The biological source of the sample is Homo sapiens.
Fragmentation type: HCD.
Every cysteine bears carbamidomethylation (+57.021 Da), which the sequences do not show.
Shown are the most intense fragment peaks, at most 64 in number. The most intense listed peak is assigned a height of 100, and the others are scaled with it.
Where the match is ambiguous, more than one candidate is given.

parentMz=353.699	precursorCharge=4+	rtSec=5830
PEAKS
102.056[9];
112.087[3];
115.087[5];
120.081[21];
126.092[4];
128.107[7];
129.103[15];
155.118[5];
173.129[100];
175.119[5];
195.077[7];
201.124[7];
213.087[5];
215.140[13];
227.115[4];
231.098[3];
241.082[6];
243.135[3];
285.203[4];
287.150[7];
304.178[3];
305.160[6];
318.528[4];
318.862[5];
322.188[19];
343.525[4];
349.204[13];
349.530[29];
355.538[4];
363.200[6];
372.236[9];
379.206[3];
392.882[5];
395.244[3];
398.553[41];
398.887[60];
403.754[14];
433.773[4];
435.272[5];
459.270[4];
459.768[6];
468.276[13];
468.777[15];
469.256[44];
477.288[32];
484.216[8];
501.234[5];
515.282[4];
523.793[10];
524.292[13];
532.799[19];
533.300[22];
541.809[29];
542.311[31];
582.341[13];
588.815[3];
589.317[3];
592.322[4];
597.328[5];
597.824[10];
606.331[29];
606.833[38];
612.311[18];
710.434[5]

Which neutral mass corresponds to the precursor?
1410.767 Da, calculated as (m/z − 1.00728) × 4.

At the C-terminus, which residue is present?
F, phenylalanine.

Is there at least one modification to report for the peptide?
The answer is no.

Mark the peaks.
* 322.188 = y2+ +RF
* 469.256 = y3+ +F
* 582.341 = y4+ +I
* 710.434 = y5+ +K
* 433.773 = y6++ +R
* 477.288 = y7++ +S
* 318.528 = y7+++
* 541.809 = y8++ +E
* 606.331 = y9++ +E
* 201.124 = b2+ +SL
* 304.178 = y2-H2O+
* 305.160 = y2-NH3+
* 468.777 = y7-NH3++
* 533.300 = y8-NH3++
* 597.328 = y9-H2O++
* 597.824 = y9-NH3++
* 173.129 = a2+
* 215.140 = int(LE-CO)
* 243.135 = int(LE)
* 285.203 = int(RK)
* 372.236 = int(SRK)
* 102.056 = Imm-E
* 112.087 = Imm-R-NH3
* 120.081 = Imm-F
* 318.862 = y7+++ 13C
* 542.311 = y8++ 13C
* 606.833 = y9++ 13C

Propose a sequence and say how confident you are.
SLEESRKIFRF
Estimated probability: 99%
Could also be: none

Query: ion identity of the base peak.
m/z 173.129 is due to a2+, that is, the first 2 residues (SL), charge 1+, minus CO.

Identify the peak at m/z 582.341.
m/z 582.341, ion y4+, the last 4 residues (IFRF), charge 1+.